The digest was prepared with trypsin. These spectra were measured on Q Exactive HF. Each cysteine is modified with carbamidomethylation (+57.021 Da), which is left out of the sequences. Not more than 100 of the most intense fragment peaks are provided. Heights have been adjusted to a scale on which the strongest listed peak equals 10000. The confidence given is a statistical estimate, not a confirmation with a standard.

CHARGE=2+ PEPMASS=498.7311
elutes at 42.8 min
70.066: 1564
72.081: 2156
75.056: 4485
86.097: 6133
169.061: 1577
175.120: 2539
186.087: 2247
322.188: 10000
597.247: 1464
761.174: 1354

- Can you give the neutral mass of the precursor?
  It is 995.448 Da, since (m/z − 1.00728) × 2 gives that value.

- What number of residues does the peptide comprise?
  The peptide has 8 residues.

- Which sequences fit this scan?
  #1 GQTICDFR (confidence 0.99)

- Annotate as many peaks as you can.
  y1	175.120
y2	322.188
y4	597.247
b2	186.087
b2-NH3	169.061
immonium L/I	86.097

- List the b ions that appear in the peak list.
  b2.

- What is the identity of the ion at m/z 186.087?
  m/z 186.087 is identified as b2, representing the first 2 residues (GQ), charge 1+.

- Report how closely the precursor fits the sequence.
  The mass error is -1.8 ppm, as the calculated m/z is 498.7320.